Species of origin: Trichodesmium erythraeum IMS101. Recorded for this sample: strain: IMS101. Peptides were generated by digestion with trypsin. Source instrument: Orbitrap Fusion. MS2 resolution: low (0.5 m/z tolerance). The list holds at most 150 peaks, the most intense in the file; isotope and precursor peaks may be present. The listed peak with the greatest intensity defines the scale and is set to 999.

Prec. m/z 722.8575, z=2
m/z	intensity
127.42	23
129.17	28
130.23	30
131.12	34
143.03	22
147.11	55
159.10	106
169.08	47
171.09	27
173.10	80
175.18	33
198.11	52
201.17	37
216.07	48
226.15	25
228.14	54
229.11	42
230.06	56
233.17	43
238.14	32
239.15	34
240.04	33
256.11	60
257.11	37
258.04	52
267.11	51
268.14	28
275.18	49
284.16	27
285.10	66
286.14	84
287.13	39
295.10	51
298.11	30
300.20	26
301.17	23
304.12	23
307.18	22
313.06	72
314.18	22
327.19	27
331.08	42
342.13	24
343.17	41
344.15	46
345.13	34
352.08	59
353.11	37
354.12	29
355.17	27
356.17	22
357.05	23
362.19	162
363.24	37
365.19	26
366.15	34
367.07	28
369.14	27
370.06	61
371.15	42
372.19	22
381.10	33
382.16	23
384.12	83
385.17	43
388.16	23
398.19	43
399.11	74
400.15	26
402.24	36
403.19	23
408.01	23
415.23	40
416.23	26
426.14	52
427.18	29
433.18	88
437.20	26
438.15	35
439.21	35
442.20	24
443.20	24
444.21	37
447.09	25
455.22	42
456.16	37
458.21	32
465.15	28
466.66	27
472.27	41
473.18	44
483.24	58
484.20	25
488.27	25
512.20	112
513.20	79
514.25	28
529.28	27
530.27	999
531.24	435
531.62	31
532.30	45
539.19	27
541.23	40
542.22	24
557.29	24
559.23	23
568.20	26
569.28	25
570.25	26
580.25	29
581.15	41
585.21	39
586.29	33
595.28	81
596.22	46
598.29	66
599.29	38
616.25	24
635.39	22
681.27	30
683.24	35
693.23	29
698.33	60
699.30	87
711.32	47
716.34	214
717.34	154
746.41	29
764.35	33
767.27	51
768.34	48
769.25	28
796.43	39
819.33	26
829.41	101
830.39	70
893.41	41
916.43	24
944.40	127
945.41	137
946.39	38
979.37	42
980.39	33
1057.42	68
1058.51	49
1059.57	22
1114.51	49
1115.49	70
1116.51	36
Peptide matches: {"GDGTGLDLWPASQK": 0.99}
Modifications: none | Molecular formula: C63H97N17O22 | Precursor error: +0.7 ppm | Intensity explained: 40% | Backbone bonds with an ion: 12 of 13 | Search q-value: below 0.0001 | Source protein: Isocitrate dehydrogenase [NADP] (Tery_0071, Q11A94) | Location: 34-47 | Organism: Trichodesmium erythraeum | Residues the ladder does not order: G1-D2
Peak annotations: [(147.11, "y1"), (159.10, "immonium W"), (173.10, "b2"), (230.06, "b3"), (275.18, "y2"), (313.06, "b4-18"), (331.08, "b4"), (362.19, "y3"), (363.24, "y3 isotope"), (370.06, "b5-18"), (388.16, "b5"), (433.18, "y4"), (483.24, "b6-18"), (484.20, "b6-18 isotope"), (512.20, "y5-18"), (530.27, "y5"), (531.24, "y5 isotope"), (616.25, "b7"), (698.33, "y6-18"), (699.30, "y6-17"), (711.32, "b8-18"), (716.34, "y6"), (829.41, "y7"), (830.39, "y7 isotope"), (944.40, "y8")]